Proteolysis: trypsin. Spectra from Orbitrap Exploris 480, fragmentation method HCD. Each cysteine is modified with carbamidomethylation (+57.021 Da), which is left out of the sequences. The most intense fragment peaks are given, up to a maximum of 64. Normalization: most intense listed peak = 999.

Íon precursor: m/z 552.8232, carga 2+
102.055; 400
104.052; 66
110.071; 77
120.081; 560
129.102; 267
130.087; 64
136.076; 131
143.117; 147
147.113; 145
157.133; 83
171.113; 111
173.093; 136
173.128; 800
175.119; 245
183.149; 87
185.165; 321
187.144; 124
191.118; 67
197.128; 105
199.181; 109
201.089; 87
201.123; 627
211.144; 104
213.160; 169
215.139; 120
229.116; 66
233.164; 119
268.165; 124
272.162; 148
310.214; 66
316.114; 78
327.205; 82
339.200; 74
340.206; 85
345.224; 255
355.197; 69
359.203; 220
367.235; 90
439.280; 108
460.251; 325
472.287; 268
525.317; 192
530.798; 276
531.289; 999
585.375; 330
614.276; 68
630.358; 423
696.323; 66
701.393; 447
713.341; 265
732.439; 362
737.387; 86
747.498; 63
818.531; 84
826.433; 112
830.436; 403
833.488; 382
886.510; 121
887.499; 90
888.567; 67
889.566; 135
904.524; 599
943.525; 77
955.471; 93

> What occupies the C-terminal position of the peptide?
Arginine [R].

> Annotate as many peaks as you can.
173.128 is a2, 201.123 is b2, 904.524 is y8, 120.081 is F immonium, 732.439 is y6, 585.375 is y5, 472.287 is y4, 175.119 is y1, 359.203 is y3, 272.162 is b3, 886.510 is y8-H2O, 887.499 is y8-NH3, 355.197 is b4-H2O

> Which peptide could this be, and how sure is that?
SLATFLLSPR [0.99]
Further peaks fit a co-eluting peptide: VIGQDEAIEAVADAVR, charge 3, m/z 552.62; its peaks: 213.160 is b2, 345.224 is y3, 460.251 is y4, 531.289 is y5, 630.358 is y6, 701.393 is y7, 713.341 is b7, 826.433 is b8, 830.436 is y8, 943.525 is y9, 955.471 is b9